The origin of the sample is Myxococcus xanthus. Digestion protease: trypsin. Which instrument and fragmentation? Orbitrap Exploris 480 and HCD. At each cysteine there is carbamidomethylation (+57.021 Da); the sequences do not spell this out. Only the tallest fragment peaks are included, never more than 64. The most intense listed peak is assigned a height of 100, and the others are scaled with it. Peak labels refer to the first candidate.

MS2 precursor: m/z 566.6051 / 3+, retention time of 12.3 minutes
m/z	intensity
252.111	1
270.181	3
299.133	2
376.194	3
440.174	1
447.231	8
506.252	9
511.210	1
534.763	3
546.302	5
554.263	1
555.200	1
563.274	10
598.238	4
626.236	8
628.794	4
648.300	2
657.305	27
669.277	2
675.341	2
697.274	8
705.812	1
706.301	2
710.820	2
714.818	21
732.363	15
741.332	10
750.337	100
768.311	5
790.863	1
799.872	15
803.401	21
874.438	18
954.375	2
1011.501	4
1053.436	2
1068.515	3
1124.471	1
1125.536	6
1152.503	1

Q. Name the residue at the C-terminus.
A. Arginine, written R.

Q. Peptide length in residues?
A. A total of 18 residues.

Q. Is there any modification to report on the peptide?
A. Nope.

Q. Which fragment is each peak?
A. [(252.111, "internal-GGH"), (270.181, "b3"), (376.194, "y3"), (447.231, "y4"), (506.252, "y10^2"), (534.763, "y11^2"), (546.302, "y5"), (554.263, "y12-H2O^2"), (563.274, "y12^2"), (628.794, "y13^2"), (648.300, "y14-H2O^2"), (657.305, "y14^2"), (675.341, "y6"), (705.812, "y15-H2O^2"), (706.301, "y15-NH3^2"), (714.818, "y15^2"), (732.363, "y7"), (741.332, "y16-H2O^2"), (750.337, "y16^2"), (790.863, "y17-H2O^2"), (799.872, "y17^2"), (803.401, "y8"), (874.438, "y9"), (1011.501, "y10"), (1068.515, "y11"), (1125.536, "y12"), (1152.503, "b13")]

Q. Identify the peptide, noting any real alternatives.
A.
* VVADGMGGHAAGEVASNR: 0.99

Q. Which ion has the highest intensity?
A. Peak m/z 750.337 -> y16^2: the last 16 residues (ADGMGGHAAGEVASNR), charge 2+.